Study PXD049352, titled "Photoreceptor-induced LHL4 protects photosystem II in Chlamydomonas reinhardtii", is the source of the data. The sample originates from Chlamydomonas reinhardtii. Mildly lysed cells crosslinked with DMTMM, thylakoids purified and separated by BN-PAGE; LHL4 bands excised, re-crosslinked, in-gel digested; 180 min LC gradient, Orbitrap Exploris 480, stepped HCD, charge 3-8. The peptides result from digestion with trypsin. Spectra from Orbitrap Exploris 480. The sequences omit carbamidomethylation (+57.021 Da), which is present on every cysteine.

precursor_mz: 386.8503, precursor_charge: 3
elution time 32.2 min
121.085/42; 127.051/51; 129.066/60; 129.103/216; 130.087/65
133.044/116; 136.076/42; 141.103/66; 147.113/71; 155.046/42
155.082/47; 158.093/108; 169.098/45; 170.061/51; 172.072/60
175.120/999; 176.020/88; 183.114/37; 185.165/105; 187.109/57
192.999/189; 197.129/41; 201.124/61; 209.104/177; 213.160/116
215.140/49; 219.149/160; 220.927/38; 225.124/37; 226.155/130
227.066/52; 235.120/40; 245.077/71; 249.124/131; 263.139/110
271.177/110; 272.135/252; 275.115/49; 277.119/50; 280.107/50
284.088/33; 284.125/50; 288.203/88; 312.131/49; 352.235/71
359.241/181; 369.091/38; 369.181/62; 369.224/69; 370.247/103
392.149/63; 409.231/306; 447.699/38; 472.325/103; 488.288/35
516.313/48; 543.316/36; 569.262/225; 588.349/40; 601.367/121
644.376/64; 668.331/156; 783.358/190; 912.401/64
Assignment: VFEDVCPHR
Conf.: near certain
Molecular formula: C50H75N15O15S
Share of listed intensity explained: 37%
Bonds covered: 6 of 8
Protein: Rieske domain-containing protein (CHLRE_10g450550v5, A0A2K3DB48)
Protein positions: 131-139
Species: Chlamydomonas reinhardtii
Fragment ions:
175.120 → y1
409.231 → y3
569.262 → y4
783.358 → y6
219.149 → a2
668.331 → y5
133.044 → C(cam) immonium
158.093 → y1-NH3
912.401 → y7
392.149 → FED internal
447.699 → y7-H2O 2+